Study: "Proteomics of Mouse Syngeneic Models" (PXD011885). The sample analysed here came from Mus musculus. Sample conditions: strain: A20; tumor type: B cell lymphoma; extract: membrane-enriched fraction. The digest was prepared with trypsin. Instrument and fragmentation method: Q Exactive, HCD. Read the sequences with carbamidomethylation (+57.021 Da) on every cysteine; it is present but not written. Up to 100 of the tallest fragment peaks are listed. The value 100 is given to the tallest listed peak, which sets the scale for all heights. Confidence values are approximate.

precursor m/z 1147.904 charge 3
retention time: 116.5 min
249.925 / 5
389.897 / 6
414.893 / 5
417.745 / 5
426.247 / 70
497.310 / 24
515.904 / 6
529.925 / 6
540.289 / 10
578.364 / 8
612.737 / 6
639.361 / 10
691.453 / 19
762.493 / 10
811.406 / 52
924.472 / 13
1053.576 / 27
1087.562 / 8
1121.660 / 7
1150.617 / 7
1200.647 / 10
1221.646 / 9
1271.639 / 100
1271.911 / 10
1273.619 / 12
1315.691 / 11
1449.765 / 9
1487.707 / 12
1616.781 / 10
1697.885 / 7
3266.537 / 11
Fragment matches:
mz,ion
1271.639,y12+
426.247,y4+
811.406,y8+
691.453,b6+
1487.707,y14+
1616.781,y15+
639.361,y6+
762.493,b7+
540.289,y5+
1221.646,b12+
1449.765,b14+
1087.562,y10+
578.364,b5+
1150.617,b11+
1697.885,b16+
Likeliest peptide: ILHTLLASGEDALDFTQESEPSYIGDVNPPGR 99%
Calculated mass: 3440.6736 Da
Explained intensity: 67%
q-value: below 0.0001
From protein: Nuclear pore complex protein Nup93 (Nup93, Q8BJ71)
Species: Mus musculus
Observed mass: 3440.690 Da
Residues the ladder does not order: I1-L5, S8-D11, L13-D14, F15-T16, S19-E20, P21-S22, Y23-I24, G25-D26, P29-R32